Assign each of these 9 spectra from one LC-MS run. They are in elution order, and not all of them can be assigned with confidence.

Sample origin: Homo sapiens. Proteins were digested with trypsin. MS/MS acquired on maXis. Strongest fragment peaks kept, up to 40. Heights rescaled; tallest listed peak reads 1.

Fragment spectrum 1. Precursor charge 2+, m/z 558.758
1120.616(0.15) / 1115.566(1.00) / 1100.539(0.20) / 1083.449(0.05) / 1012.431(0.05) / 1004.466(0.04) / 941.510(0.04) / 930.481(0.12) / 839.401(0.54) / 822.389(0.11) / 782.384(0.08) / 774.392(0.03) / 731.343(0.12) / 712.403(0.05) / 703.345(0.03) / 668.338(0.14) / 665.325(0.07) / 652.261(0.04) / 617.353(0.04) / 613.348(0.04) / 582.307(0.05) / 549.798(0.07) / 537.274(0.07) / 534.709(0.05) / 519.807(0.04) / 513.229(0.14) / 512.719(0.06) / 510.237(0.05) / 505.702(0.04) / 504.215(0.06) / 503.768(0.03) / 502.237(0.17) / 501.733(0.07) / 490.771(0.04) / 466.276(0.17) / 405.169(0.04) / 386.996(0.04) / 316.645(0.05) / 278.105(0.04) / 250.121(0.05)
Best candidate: unknown

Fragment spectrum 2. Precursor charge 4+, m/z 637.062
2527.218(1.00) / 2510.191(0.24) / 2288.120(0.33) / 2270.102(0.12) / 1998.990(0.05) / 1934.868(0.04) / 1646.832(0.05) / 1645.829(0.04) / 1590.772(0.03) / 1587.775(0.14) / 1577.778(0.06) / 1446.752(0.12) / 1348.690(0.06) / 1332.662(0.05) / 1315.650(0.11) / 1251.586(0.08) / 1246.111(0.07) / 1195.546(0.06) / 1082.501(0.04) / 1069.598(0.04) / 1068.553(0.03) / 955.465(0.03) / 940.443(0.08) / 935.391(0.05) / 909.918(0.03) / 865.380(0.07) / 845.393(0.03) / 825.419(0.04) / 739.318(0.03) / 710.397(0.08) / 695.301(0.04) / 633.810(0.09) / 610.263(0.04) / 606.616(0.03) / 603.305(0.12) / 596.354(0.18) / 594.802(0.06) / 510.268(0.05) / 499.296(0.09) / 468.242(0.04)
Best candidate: unidentified

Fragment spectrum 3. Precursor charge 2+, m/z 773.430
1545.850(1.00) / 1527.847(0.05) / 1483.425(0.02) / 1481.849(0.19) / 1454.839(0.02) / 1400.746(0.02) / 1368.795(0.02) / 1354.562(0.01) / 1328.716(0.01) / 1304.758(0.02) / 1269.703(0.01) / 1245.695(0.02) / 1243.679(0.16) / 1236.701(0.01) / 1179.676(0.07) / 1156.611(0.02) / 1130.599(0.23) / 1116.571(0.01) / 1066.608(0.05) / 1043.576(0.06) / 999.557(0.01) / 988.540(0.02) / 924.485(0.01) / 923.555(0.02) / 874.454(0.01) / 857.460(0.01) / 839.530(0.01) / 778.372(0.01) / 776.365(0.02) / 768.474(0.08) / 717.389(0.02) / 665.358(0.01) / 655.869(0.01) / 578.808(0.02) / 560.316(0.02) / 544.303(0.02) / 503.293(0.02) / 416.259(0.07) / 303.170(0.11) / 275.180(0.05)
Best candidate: [Delta:H(2)C(2)]-IYISGM[Oxidation]APRPSLAK
Reliability: 0.35
Other possibilities: none of these, probability 0.65
Matched peaks: [(275.180, "a2"), (303.170, "b2"), (416.259, "b3"), (503.293, "b4"), (560.316, "b5"), (768.474, "y7"), (778.372, "b7"), (839.530, "y8"), (1043.576, "y10"), (1066.608, "y11-CH4SO"), (1130.599, "y11"), (1243.679, "y12"), (1328.716, "b12"), (1545.850, "precursor")]

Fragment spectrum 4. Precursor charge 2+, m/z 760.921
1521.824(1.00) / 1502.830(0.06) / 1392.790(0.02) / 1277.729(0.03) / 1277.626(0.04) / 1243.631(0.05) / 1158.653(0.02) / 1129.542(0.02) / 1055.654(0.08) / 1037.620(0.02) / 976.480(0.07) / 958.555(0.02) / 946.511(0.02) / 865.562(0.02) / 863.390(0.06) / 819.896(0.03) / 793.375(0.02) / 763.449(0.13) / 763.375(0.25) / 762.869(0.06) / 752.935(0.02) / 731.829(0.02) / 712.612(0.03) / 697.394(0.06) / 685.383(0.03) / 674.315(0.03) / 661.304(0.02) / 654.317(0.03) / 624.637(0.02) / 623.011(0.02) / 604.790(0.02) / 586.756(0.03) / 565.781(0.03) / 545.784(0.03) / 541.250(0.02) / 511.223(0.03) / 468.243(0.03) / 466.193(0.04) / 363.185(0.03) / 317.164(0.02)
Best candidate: AGPHCPTAQLIATLK
Reliability: 0.80
Other possibilities: none of these, probability 0.20
Matched peaks: [(363.185, "b4"), (466.193, "b5"), (863.390, "b9"), (976.480, "b10"), (1055.654, "y10"), (1158.653, "y11"), (1243.631, "b13-H2O"), (1277.729, "y12-H2O"), (1392.790, "y13")]

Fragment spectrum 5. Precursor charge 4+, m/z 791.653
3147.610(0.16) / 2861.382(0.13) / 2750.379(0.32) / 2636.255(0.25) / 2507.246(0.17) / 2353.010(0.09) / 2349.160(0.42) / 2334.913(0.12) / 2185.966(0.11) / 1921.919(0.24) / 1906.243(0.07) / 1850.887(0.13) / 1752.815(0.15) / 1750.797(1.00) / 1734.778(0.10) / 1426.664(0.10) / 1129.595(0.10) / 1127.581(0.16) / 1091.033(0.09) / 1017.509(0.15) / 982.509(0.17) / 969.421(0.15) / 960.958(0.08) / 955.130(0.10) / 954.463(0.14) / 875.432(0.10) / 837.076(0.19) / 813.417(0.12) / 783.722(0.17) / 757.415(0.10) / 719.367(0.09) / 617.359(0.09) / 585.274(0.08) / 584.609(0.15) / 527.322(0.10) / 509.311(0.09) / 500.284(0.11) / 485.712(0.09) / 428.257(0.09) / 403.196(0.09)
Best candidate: VSVQLEASPAFLAVPVEKEQAPHCICANGR
Reliability: 0.80
Other possibilities: none of these, probability 0.20
Matched peaks: [(403.196, "SPAF internal"), (485.712, "y9++"), (500.284, "PAFLA internal"), (509.311, "b5-H2O"), (527.322, "b5"), (584.609, "y16+++"), (585.274, "y11++"), (982.509, "b10"), (1129.595, "b11"), (1426.664, "y13"), (1734.778, "y16-NH3"), (1850.887, "y17"), (1921.919, "y18"), (2750.379, "y26"), (2861.382, "y27-NH3")]

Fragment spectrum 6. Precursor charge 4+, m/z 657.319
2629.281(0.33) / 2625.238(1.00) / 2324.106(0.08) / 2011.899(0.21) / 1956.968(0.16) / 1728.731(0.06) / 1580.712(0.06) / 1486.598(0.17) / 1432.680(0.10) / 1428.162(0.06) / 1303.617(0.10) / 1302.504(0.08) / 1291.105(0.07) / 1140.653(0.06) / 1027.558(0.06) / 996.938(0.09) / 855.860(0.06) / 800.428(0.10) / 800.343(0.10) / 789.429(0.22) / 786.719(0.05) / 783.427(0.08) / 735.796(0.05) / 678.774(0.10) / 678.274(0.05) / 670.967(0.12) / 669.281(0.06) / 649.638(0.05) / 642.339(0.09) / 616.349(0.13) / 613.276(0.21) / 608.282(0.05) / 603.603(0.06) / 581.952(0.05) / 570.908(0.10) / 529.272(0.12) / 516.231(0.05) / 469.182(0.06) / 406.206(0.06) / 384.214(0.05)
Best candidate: no reliable match

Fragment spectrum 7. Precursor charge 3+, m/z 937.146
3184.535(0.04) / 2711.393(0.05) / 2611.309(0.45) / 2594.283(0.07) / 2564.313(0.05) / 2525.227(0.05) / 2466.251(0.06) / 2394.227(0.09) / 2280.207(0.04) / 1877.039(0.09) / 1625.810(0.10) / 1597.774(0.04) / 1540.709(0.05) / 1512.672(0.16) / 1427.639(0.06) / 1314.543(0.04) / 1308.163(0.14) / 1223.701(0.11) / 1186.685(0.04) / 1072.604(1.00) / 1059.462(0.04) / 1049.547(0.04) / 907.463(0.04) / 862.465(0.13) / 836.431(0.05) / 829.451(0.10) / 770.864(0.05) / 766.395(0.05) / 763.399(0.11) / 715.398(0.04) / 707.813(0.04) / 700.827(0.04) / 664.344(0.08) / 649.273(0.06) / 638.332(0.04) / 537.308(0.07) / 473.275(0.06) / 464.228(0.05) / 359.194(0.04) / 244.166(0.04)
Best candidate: VVSM[Oxidation]DEN[Ammonia-loss]FHPLNELIPLVYIQDPK
Reliability: 0.15
Other possibilities: VVSM[Oxidation]DENFHPLN[Ammonia-loss]ELIPLVYIQDPK, probability 0.15; none of these, probability 0.70
Same sequence; the site is what is uncertain.
Matched peaks (top candidate): [(244.166, "y2"), (359.194, "y3"), (473.275, "PLVY internal"), (763.399, "y6"), (862.465, "y7"), (1072.604, "y9"), (2594.283, "y22-NH3"), (2611.309, "y22")]

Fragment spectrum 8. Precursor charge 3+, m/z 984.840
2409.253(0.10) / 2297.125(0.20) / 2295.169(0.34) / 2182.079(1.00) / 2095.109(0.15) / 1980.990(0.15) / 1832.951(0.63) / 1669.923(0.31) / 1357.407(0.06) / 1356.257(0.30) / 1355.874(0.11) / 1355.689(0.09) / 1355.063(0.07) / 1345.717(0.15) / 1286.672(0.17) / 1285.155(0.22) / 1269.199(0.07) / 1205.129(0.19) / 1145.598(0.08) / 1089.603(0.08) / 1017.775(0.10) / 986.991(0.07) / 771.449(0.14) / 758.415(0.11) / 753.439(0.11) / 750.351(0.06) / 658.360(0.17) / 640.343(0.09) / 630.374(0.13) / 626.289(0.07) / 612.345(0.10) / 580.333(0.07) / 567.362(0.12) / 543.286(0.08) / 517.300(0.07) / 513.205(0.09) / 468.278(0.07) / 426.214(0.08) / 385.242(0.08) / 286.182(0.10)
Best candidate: ATLVC[Carbamidomethyl]LISDFYPGAVTVAWK[Carbamidomethyl]ADSSPVK
Reliability: 0.25
Other possibilities: ATLVC[Carbamidomethyl]LISDFYPGAVTVAWKAD[Carbamidomethyl]SSPVK, probability 0.15; none of these, probability 0.60
Same sequence; the site is what is uncertain.
Matched peaks (top candidate): [(385.242, "b4"), (517.300, "y5"), (640.343, "b6-H2O"), (658.360, "b6"), (753.439, "b7-H2O"), (758.415, "y14++"), (771.449, "b7"), (1145.598, "y10"), (1345.717, "y12"), (1832.951, "y17"), (2182.079, "y20"), (2295.169, "y21")]

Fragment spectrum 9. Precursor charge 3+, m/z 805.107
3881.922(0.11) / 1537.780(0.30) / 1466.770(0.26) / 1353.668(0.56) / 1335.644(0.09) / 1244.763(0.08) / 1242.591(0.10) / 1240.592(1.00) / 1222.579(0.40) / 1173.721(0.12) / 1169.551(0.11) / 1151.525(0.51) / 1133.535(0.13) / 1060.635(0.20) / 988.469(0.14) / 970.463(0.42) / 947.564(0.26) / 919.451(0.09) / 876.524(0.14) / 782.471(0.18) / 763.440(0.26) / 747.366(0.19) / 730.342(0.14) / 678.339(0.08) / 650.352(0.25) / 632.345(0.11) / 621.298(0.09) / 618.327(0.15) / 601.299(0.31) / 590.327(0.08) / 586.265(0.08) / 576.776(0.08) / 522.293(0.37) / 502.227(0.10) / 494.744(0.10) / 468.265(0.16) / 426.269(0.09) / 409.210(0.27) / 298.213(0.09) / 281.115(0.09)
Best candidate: QLYNVEATSYALLALLQLKDF
Reliability: 0.99
Other possibilities: none
Backbone bonds with an ion: 13 of 20
Matched peaks: [(281.115, "y2"), (298.213, "ALL internal"), (409.210, "y3"), (426.269, "ALLQ internal"), (502.227, "b4-NH3"), (522.293, "y4"), (590.327, "a5"), (601.299, "b5-NH3"), (618.327, "b5"), (632.345, "y5-H2O"), (650.352, "y5"), (730.342, "b6-NH3"), (747.366, "b6"), (763.440, "y6"), (876.524, "y7"), (919.451, "b8"), (947.564, "y8"), (988.469, "b9-H2O"), (1060.635, "y9"), (1151.525, "b10-H2O"), (1169.551, "b10"), (1173.721, "y10"), (1222.579, "b11-H2O"), (1240.592, "b11"), (1244.763, "y11"), (1335.644, "b12-H2O"), (1353.668, "b12"), (1466.770, "b13"), (1537.780, "b14")]